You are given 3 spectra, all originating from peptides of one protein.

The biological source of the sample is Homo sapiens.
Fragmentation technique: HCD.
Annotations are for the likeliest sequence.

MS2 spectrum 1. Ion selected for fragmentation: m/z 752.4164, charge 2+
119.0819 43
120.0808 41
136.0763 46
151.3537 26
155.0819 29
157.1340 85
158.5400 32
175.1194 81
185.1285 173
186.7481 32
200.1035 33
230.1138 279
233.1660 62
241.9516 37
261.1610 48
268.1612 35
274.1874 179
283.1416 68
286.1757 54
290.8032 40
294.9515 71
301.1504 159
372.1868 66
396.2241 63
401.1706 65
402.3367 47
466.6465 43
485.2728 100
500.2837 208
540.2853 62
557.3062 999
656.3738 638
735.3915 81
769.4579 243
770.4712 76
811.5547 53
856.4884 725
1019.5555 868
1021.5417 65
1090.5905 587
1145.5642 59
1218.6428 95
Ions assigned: 175.12 = y(1) +R, 274.19 = y(2) +V, 500.28 = y(4) +PE, 557.31 = y(5) +G, 656.37 = y(6) +V, 769.46 = y(7) +L, 856.49 = y(8) +S, 1019.56 = y(9) +Y, 1090.59 = y(10) +A, 1218.64 = y(11) +Q, 185.13 = b(2) +LA, 286.18 = b(3) +T, 485.27 = b(5) +QA, 396.22 = b(4)-18, 157.13 = a(2), 155.08 = internal GP, 200.10 = internal QA, 230.11 = internal TQ, 283.14 = internal ATQ-18, 301.15 = internal ATQ, 372.19 = internal ATQA, 136.08 = imm. Y
Matches: {"LATQAYSLVGPEVR": 0.99}

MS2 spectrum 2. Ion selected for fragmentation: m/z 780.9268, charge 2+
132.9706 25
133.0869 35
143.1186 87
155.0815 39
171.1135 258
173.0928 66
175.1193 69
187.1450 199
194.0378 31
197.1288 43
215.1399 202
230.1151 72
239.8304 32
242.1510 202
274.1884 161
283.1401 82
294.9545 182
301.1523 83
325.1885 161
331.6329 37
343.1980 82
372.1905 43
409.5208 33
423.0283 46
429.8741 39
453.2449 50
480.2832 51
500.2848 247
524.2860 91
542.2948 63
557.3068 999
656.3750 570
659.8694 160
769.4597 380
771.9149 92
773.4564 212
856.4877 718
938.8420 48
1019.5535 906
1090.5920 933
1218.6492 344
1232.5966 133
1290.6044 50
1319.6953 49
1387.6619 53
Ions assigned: 175.12 = y(1) +R, 274.19 = y(2) +V, 500.28 = y(4) +PE, 557.31 = y(5) +G, 656.38 = y(6) +V, 769.46 = y(7) +L, 856.49 = y(8) +S, 1019.55 = y(9) +Y, 1090.59 = y(10) +A, 1218.65 = y(11) +Q, 1319.70 = y(12) +T, 171.11 = b(2) +GL, 242.15 = b(3) +A, 343.20 = b(4) +T, 542.29 = b(6) +QA, 325.19 = b(4)-18, 453.24 = b(5)-18, 524.29 = b(6)-18, 143.12 = a(2), 771.91 = precursor-18(2+), 155.08 = internal GP, 173.09 = internal AT, 230.12 = internal TQ, 283.14 = internal ATQ-18, 301.15 = internal ATQ, 372.19 = internal ATQA
Matches: {"GLATQAYSLVGPEVR": 0.99}

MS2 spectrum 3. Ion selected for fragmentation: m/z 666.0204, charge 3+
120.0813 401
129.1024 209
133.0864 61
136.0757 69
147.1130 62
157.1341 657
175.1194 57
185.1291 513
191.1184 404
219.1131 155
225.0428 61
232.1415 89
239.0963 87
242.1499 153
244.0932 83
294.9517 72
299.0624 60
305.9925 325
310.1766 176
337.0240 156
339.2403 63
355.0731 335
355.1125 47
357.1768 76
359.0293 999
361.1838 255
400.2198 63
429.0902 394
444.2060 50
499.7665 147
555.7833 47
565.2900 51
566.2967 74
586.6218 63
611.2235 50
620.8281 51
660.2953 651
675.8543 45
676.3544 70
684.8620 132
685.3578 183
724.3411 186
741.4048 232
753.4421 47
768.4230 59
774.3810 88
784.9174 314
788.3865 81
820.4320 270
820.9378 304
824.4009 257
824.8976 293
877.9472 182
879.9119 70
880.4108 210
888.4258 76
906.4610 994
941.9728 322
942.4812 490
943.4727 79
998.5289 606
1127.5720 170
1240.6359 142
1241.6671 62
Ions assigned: 175.12 = y(1) +R, 232.14 = y(2) +G, 361.18 = y(3) +E, 660.30 = y(6) +PSD, 788.39 = y(7) +K, 499.77 = y(9)(2+) +PL, 1127.57 = y(10) +E, 1240.64 = y(11) +I, 620.83 = y(11)(2+), 684.86 = y(12)(2+) +Q, 741.40 = y(13)(2+) +L, 784.92 = y(14)(2+) +S, 820.43 = y(15)(2+) +A, 877.95 = y(16)(2+) +D, 906.46 = y(17)(2+) +G, 941.97 = y(18)(2+) +A, 185.13 = b(2) +LA, 242.15 = b(3) +G, 357.18 = b(4) +D, 998.53 = b(10), 555.78 = y(10)-17(2+), 675.85 = y(12)-18(2+), 676.35 = y(12)-17(2+), 157.13 = a(2), 244.09 = internal AGD, 339.24 = internal PLK, 400.22 = internal ASLQ, 685.36 = y(12)(2+)+i, 820.94 = y(15)(2+)+i, 942.48 = y(18)(2+)+i
Matches: {"LAGDASLQIEPLKPSDEGR": 0.99}

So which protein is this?
CXADR-like membrane protein (CLMP, Q9H6B4).

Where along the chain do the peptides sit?
LAGDASLQIEPLKPSDEGR (90-108), GLATQAYSLVGPEVR (327-341), LATQAYSLVGPEVR (328-341).

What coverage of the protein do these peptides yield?
34 of 373 residues; coverage 9%.